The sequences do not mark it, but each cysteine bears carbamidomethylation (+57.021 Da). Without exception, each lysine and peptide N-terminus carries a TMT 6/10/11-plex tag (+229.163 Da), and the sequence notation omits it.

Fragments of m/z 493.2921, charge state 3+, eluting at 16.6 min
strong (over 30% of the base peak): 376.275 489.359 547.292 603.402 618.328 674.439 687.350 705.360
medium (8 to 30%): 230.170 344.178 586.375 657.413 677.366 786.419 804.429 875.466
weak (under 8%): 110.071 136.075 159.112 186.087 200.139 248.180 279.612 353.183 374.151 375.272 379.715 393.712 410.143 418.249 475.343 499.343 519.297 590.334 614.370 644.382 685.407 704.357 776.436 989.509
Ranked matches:
1. STEASVANLK | very high, 99%
PTMs: only the fixed ones; Monoisotopic mass: 1476.8554 Da; Cleavages seen: 8 of 9; Source protein: Small ribosomal subunit protein uS5m (CTHT_0005690, G0RY75); Location: 368-377; Observed mass: 1476.854 Da; Residues whose order the peaks leave open: S1-T2
Assigned peaks:
int(AN): 186.087
tag ion: 230.170
y(1): 376.275
b(2): 418.249
y(2): 489.359
a(3): 519.297
b(3): 547.292
y(3)-NH3: 586.375
a(4): 590.334
y(3): 603.402
b(4): 618.328
y(4)-NH3: 657.413
y(4): 674.439
a(5): 677.366
b(5)-H2O: 687.350
b(5): 705.360
a(6): 776.436
b(6)-H2O: 786.419
b(6): 804.429
b(7): 875.466
b(8): 989.509

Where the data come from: Sample from Thermochaetoides thermophila. Sample details: strain: CGMCC 3.17990; material: mycelium; medium: CCM medium; time: 3 days growth; temperature: 30, 50 and 55 °C mixed in one TMT set; fraction: 3. The peptides come from proteins digested with trypsin. The measurements used Q Exactive Plus as the mass spectrometer and HCD for fragmentation.